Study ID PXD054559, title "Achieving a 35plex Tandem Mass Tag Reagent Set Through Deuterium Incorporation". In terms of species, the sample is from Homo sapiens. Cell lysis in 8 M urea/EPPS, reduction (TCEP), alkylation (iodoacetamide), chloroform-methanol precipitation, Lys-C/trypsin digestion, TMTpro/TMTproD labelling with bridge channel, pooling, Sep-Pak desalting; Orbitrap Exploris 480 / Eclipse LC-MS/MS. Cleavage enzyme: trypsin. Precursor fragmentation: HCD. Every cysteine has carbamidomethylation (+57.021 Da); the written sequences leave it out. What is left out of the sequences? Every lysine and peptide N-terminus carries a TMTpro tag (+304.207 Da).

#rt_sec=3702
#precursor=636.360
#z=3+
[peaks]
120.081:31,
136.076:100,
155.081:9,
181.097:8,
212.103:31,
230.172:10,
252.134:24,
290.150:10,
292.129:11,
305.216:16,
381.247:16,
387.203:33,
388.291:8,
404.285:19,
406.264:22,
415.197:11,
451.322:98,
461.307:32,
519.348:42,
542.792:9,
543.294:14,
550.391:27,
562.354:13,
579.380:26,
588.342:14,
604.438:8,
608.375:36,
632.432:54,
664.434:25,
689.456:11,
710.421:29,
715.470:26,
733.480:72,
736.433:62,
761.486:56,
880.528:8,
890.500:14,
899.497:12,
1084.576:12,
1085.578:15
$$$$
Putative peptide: VGFQYQGIMQK
Match confidence: 0.99
Modified residues: only the fixed ones
Molecular formula: C75[13C]14H141N17[15N]4O22S
Calculated mass: 1906.0632 Da
Neutral mass: 1906.058 Da
Order not shown by the fragments: none
Peak annotations:
- 136.076: imm(Y)
- 451.322: y1
- 736.433: b4
- 608.375: b3
- 461.307: b2
- 120.081: imm(F)
- 710.421: y3
- 579.380: y2
- 404.285: b1
- 305.216: intact tag
- 1085.578: b7+i
- 562.354: y2-NH3
- 899.497: b5
- 1084.576: b7
- 292.129: internal-QY
- 880.528: y5